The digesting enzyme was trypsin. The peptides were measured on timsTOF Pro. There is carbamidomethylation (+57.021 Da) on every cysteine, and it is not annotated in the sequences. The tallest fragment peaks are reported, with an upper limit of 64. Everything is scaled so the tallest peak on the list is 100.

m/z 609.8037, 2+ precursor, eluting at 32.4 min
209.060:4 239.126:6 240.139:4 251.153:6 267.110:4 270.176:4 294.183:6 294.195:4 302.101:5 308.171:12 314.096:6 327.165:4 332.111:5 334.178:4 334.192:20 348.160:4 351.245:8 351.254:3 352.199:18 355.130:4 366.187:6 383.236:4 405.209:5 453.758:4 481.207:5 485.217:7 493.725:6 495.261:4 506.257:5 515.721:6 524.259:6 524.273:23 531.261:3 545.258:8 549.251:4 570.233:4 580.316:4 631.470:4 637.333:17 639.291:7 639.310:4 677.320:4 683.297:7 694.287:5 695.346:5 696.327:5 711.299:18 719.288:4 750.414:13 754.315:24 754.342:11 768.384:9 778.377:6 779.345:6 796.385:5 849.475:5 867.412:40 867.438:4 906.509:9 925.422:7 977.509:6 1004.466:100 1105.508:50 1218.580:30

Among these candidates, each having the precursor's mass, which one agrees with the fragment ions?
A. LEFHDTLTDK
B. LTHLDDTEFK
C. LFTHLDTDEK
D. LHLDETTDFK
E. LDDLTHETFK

B, i.e. LTHLDDTEFK.

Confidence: 0.99
Peaks accounted for: 294.183 = y2 +FK, 524.273 = y4 +TE, 639.291 = y5 +D, 754.315 = y6 +D, 867.412 = y7 +L, 1004.466 = y8 +H, 1105.508 = y9 +T, 352.199 = b3 +LTH, 580.316 = b5 +LD, 695.346 = b6 +D, 796.385 = b7 +T, 925.422 = b8 +E, 405.209 = y3-H2O, 506.257 = y4-H2O, 493.725 = y8-H2O^2, 334.192 = b3-H2O, 677.320 = b6-H2O, 778.377 = b7-H2O, 251.153 = int(HL), 332.111 = int(DDT), 481.207 = int(HLDD)